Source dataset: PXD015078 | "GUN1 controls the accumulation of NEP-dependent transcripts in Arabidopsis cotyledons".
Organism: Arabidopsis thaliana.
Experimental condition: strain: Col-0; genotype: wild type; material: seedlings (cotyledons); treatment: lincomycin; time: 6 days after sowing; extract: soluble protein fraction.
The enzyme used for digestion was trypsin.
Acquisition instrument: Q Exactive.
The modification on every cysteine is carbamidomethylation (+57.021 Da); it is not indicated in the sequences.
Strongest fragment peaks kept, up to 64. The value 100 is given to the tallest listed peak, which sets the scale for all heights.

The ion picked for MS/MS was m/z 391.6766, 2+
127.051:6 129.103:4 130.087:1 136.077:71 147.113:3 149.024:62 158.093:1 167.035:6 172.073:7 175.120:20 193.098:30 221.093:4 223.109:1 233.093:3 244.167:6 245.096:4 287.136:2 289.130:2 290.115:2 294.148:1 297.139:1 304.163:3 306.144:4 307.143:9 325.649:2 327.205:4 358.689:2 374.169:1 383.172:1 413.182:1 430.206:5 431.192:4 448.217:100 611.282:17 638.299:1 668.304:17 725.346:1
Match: GGGYGSER [highly likely]
Chemical formula: C31H47N11O13
Calculated monoisotopic mass: 781.3355 Da
Precursor mass error: +4.0 ppm
Matched intensity: 71%
Observed mass: 781.339 Da
Residues whose order the peaks leave open: G5-S6
Ions assigned: 175.12 is y1; 304.16 is y2; 448.22 is y4; 611.28 is y5; 306.14 is y5 2+; 668.30 is y6; 172.07 is b3; 158.09 is y1-NH3; 287.14 is y2-NH3; 374.17 is y3-NH3; 430.21 is y4-H2O; 431.19 is y4-NH3; 297.14 is y5-H2O 2+; 325.65 is y6-H2O 2+; 193.10 is internal GY-CO; 221.09 is internal GY; 136.08 is immonium Y